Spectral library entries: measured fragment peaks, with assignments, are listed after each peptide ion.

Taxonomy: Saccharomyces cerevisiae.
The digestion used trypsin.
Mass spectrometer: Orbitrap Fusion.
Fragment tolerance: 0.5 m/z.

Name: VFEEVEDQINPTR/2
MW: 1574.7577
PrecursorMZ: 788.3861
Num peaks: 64
311.12 47
355.26 45 y(3)-H2O
373.26 779 y(3)
374.26 127 y(3) iso1
406.39 53
460.31 51
461.45 64
470.17 81
487.32 999 y(4)
488.35 259 y(4) iso1
505.24 158 b(4)
570.31 96
576.32 105 a(5)
586.21 90
600.44 256 y(5)
601.45 100 y(5) iso1
604.35 224 b(5)
605.44 90 b(5) iso1
611.83 89
671.35 112
674.12 115
675.10 114
692.58 122
701.45 147
735.62 786
736.52 331
753.04 266
754.07 316
761.39 281
770.09 699
771.09 746
779.58 520 prec-H2O^2+
843.47 282 y(7)
844.42 118 y(7) iso1
848.37 86 b(7)
849.33 54 b(7) iso1
858.48 434
859.52 216
901.63 61
910.46 84
912.56 52
955.76 77
971.64 118
972.55 528 y(8)
973.54 202 y(8) iso1
976.50 172 b(8)
977.61 101 b(8) iso1
991.63 149
1007.72 83
1062.47 53
1071.65 204 y(9)
1072.62 142 y(9) iso1
1073.80 80
1089.58 677 b(9)
1090.58 374 b(9) iso1
1091.59 47
1186.56 65 b(10)-NH3
1200.64 62 y(10)
1201.72 79
1203.63 601 b(10)
1204.63 320 b(10) iso1
1205.56 55
1221.68 63
1329.72 75 y(11)
Posterior probability: 0.99